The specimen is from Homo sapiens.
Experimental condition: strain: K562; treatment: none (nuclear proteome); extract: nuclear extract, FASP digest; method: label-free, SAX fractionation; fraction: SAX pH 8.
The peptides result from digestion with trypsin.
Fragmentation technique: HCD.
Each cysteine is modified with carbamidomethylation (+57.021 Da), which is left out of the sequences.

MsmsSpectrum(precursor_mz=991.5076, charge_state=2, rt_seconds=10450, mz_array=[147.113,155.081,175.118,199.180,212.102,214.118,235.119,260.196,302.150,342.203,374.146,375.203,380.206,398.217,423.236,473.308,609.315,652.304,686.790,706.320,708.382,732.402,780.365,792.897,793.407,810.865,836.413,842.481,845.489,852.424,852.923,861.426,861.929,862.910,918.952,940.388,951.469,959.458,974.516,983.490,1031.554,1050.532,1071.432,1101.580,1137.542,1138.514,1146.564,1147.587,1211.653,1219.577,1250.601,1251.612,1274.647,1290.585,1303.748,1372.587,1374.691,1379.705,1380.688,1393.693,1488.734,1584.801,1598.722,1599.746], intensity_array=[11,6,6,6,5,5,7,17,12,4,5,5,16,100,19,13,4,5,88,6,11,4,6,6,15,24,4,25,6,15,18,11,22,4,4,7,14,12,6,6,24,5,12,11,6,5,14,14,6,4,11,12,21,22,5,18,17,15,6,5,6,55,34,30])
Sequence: IFHPNVGAN(+0.98)GEICVNVLK
Est. probability: 99%
Alternatives: none
Molecular formula: C88H140N24O26S | Precursor mass error: -4.3 ppm | Bond coverage: 12 of 17 | Source protein: Ubiquitin-conjugating enzyme E2 S (UBE2S, Q16763) | Position in protein: 83-100 | Neutral mass: 1981.001 Da
Identified fragments:
m/z 147.113: y_1
m/z 212.102: int. PN
m/z 214.118: int. NV
m/z 235.119: int. HP
m/z 260.196: y_2
m/z 374.146: int. CVN
m/z 380.206: b_3-H2O
m/z 398.217: b_3
m/z 473.308: y_4
m/z 609.315: b_5
m/z 708.382: b_6
m/z 732.402: y_6
m/z 792.897: y_15++
m/z 845.489: y_7
m/z 852.424: y_16-H2O++
m/z 852.923: b_16-H2O++
m/z 861.426: y_16++
m/z 861.929: b_16++
m/z 951.469: b_9
m/z 974.516: y_8
m/z 1031.554: y_9
m/z 1137.542: b_11
m/z 1146.564: y_10
m/z 1250.601: b_12
m/z 1251.612: b_12 isotope
m/z 1274.647: y_12
m/z 1584.801: y_15